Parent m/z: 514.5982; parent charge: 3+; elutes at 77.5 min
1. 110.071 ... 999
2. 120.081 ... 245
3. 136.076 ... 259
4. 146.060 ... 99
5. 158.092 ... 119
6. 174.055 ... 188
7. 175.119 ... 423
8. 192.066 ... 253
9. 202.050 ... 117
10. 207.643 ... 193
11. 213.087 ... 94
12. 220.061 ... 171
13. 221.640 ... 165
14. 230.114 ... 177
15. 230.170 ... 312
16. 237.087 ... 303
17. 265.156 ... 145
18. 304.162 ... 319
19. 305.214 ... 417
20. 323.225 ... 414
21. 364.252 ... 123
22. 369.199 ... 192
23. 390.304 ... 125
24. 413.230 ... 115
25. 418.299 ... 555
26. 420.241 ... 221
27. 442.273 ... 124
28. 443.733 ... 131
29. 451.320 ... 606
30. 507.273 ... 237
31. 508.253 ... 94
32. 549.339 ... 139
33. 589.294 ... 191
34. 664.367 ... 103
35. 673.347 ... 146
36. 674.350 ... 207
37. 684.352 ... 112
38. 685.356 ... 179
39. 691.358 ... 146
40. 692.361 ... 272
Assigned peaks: 158.092: y1-NH3, 175.119: y1, 304.162: y2, 305.214: tag ion, 390.304: a1, 418.299: b1, 549.339: b2, 589.294: y5
First choice: [TMTpro]-LMSTSEGIDER, probability 99%
Error: +0.0 ppm
Intensity explained: 24%
Backbone bonds with an ion: 5 of 10
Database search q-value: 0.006
Protein: Unconventional myosin-XVIIIb (MYO18B, Q8IUG5)
Protein positions: 1284-1294
Organism: Homo sapiens
Measured neutral mass: 1540.773 Da
Residues the ladder does not order: S3-E6, G7-D9

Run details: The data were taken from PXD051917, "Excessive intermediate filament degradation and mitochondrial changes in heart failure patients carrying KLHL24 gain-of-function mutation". Source species: Homo sapiens. The sample was digested using trypsin. The spectra come from Orbitrap Exploris 480, and fragmentation was by HCD.